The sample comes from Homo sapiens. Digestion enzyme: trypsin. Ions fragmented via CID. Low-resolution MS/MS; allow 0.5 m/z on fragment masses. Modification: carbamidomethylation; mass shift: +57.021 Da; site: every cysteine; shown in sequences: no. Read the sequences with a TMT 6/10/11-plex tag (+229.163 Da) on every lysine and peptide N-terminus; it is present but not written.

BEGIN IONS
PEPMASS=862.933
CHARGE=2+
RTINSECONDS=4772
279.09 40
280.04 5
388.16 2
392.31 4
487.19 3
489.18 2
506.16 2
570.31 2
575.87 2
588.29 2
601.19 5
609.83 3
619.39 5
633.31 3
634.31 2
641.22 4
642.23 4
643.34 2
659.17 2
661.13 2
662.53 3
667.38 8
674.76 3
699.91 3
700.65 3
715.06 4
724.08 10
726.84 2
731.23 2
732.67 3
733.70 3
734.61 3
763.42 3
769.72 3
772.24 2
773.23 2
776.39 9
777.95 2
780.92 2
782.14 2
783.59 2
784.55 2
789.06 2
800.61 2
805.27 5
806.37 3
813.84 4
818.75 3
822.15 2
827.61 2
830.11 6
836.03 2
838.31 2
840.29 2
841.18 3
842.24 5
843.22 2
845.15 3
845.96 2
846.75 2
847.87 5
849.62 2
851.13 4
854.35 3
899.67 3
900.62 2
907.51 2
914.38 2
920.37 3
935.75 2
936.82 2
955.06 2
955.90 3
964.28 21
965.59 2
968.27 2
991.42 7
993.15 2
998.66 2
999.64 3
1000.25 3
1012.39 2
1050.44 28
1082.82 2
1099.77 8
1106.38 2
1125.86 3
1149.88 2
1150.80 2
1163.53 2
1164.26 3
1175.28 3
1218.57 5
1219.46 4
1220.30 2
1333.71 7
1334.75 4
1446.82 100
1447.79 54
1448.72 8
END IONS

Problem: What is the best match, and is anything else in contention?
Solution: FEIGEGENLDLPY
Conf.: 0.99
Competing matches: nothing close

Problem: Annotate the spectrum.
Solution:
279.09,y2 +PY
392.31,y3 +L
920.37,y8
1106.38,y10 +GE
506.16,b2 +FE
619.39,b3 +I
805.27,b5 +GE
991.42,b7 +GE
1218.57,b9 +NL
1333.71,b10 +D
1446.82,b11 +L
806.37,b5 13C
1334.75,b10 13C
1447.79,b11 13C

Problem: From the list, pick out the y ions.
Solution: y2, y3, y8 and y10.

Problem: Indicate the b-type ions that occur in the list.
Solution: b2, b3, b5, b7, b9, b10 and b11.